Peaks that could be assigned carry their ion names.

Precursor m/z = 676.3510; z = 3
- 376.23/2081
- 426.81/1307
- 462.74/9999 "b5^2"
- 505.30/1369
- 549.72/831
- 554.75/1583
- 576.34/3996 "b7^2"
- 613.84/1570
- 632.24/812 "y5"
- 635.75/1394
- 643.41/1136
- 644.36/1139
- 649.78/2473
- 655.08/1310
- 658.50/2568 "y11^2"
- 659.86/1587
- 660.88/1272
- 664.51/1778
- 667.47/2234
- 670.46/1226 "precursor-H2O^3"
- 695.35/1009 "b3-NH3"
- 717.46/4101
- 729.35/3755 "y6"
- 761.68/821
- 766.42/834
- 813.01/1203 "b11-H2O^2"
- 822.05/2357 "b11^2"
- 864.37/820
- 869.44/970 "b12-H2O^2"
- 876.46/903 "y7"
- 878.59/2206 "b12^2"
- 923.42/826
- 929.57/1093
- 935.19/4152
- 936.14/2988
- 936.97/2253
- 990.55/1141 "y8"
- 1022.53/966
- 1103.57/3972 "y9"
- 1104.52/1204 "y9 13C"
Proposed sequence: (+229.16)-YYRPDLNFPC(+57.02)SLPR, 99%
PTMs: a TMT 6/10/11-plex tag on the N-terminus and carbamidomethylation on C10 | Molecular formula: C90[13C]4H140N23[15N]O24S | Theoretical neutral mass: 2026.0298 Da | Precursor mass error: +0.7 ppm | Intensity explained: 47% | Bond coverage: 8 of 13 | Organism: Homo sapiens | Order not fixed by the main ion series: Y1-R3, P4-D5, C10-S11, P13-R14

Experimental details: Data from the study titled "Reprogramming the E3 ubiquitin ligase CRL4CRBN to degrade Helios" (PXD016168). The sample derives from Homo sapiens. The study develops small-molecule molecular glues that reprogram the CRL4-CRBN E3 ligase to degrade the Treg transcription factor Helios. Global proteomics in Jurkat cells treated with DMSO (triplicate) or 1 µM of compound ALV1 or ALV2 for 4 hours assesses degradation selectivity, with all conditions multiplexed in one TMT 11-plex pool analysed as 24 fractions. Recorded for this sample: run type: fraction series; strain: Jurkat; material: cells; health: T-cell acute lymphoblastic leukemia cell line; time: 4 hours; tmt channels: vehicle (DMSO) x3, ALV1 1 µM, ALV2 1 µM; fraction: 1. The digest was prepared with trypsin. How were the spectra acquired? On Orbitrap Fusion Lumos, using CID. Expect fragment mass errors of up to 0.5 m/z.